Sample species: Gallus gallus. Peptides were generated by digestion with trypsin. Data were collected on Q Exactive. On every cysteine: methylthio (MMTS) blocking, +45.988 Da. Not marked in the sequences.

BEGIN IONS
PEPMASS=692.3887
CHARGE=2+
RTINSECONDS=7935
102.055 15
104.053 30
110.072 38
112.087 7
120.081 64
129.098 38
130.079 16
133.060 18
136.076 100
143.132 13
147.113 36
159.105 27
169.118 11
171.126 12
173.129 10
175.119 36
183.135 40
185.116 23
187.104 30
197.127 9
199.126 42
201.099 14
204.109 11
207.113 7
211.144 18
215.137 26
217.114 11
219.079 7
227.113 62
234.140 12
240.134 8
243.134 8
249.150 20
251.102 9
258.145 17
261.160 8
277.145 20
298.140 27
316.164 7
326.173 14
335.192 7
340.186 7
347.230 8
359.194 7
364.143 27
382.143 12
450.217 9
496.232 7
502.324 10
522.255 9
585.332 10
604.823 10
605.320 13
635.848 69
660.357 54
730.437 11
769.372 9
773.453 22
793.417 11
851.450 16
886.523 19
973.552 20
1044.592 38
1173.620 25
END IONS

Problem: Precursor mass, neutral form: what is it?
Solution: The expression (m/z − 1.00728) × 2 evaluates to 1382.763 Da.

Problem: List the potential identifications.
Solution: IPEAGSVLDILEK [98%]

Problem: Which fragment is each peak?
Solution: 635.848 y12++ | 1044.592 y10 | 147.113 y1 | 973.552 y9 | 211.144 b2 | 258.145 y2-H2O | 102.055 immonium E | 730.437 y6 | 502.324 y4 | 340.186 b3

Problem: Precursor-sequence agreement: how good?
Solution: By calculation the m/z is 692.3901, which means an error of -2.1 ppm.